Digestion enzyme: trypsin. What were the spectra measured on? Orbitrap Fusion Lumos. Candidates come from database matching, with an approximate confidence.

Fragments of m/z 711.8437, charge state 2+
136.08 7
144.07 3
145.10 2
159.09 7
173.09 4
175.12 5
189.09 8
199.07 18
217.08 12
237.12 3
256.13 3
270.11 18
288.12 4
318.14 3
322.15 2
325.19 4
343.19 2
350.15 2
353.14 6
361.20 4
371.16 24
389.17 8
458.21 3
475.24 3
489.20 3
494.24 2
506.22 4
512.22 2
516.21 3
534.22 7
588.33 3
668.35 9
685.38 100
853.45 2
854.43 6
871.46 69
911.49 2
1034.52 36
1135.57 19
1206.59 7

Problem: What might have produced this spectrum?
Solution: DTATYWPLNWR (prob. 0.99)

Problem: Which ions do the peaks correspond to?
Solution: {"685.38": "y5", "871.46": "y6", "1034.52": "y7", "371.16": "b4-H2O", "1135.57": "y8", "270.11": "b3-H2O", "199.07": "b2-H2O", "217.08": "b2", "668.35": "y5-NH3", "189.09": "a2", "389.17": "b4", "159.09": "imm. W", "136.08": "imm. Y", "534.22": "b5-H2O", "1206.59": "y9", "854.43": "y6-NH3", "175.12": "y1", "361.20": "y2", "288.12": "b3", "173.09": "internal TA", "325.19": "internal PLN", "588.33": "y4", "475.24": "y3", "458.21": "y3-NH3", "350.15": "internal YW", "322.15": "internal YW-CO", "343.19": "y5(2+)", "145.10": "internal TA-CO"}

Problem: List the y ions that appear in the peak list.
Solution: y1, y2, y3, y4, y5, y6, y7, y8 and y9.

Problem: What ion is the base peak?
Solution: m/z 685.38 is labelled y5, which refers to the last 5 residues (PLNWR), charge 1+.

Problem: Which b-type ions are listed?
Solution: b2, b3 and b4.